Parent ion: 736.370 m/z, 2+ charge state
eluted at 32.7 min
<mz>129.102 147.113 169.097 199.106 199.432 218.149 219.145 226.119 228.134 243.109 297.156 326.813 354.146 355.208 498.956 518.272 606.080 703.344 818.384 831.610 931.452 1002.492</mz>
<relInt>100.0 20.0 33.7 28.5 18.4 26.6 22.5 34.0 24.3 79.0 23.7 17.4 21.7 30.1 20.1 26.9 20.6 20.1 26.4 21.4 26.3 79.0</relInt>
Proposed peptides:
1. GGQAGVALDANYHAK (confident)
Intensity explained: 67%; Backbone bonds with an ion: 9 of 14; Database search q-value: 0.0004; Neutral mass: 1470.725 Da; Stretches of unproven order: G1-Q3, A4-V6, A10-N11
Explained peaks: 129.102 is y1-H2O; 147.113 is y1; 218.149 is y2; 228.134 is internal AGV; 243.109 is b3; 354.146 is b5-NH3; 355.208 is y3; 518.272 is y4; 703.344 is y6; 818.384 is y7; 931.452 is y8; 1002.492 is y9

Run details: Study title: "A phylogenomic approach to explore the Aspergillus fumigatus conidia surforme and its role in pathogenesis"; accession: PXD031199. Digestion: trypsin. Recorded on Q Exactive HF.